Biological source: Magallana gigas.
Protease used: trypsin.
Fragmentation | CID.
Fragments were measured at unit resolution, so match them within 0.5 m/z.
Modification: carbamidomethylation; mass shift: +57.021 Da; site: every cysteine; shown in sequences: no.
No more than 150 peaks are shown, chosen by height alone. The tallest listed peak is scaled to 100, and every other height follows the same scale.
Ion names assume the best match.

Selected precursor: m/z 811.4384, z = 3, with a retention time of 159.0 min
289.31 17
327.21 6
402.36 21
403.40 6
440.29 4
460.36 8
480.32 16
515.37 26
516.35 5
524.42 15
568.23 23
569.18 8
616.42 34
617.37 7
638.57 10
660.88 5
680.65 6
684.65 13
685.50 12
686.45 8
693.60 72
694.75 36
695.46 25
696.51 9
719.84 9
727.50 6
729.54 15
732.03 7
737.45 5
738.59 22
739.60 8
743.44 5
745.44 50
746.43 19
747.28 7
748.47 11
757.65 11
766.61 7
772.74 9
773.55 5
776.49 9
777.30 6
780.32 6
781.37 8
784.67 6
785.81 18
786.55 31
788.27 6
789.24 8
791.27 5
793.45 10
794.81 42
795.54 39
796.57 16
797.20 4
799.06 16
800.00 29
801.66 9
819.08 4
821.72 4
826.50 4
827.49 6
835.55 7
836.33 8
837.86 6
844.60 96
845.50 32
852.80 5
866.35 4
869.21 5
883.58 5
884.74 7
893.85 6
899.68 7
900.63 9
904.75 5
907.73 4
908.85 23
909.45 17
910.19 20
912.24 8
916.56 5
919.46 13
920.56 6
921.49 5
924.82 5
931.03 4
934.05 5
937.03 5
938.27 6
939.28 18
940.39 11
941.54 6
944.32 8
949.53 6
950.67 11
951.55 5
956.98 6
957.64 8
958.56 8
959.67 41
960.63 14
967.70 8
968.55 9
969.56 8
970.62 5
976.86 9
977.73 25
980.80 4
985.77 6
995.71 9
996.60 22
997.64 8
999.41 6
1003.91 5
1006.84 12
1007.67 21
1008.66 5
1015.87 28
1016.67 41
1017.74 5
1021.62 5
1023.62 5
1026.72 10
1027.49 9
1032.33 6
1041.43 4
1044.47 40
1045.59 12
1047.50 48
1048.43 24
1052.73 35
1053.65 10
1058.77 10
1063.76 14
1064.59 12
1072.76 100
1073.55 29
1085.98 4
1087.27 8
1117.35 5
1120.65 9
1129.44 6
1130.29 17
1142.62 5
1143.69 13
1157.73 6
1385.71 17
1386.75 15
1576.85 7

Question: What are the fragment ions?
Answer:
* 289.31 = b6++ or y2+
* 402.36 = y3+
* 403.40 = y3+ isotope
* 480.32 = b5+
* 515.37 = y4+
* 516.35 = y4+ isotope
* 524.42 = b10++
* 616.42 = y5+
* 617.37 = y5+ isotope
* 638.57 = b12++
* 693.60 = y12++
* 729.54 = b14-H2O++
* 738.59 = b14++
* 745.44 = y6+
* 746.43 = y6+ isotope
* 748.47 = y13-H2O++
* 757.65 = y13++
* 794.81 = b15++
* 826.50 = y7-H2O+
* 827.49 = y7-NH3+
* 844.60 = y7+ or b16++
* 908.85 = b17++
* 919.46 = b9+
* 920.56 = b9+ isotope
* 950.67 = b18-H2O++
* 957.64 = y8+
* 959.67 = b18++
* 1026.72 = y18++
* 1044.47 = y9+
* 1045.59 = y9+ isotope
* 1047.50 = b10+
* 1048.43 = b10+ isotope
* 1063.76 = b20-H2O++
* 1072.76 = b20++
* 1120.65 = b21-H2O++
* 1157.73 = y10+
* 1385.71 = y12+
* 1386.75 = y12+ isotope

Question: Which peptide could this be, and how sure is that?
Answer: GSHVVPNDLQPMISLVETILNR [0.99]

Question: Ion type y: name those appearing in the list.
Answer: y3, y4, y5, y6, y8, y9, y10, y12, y13 and y18.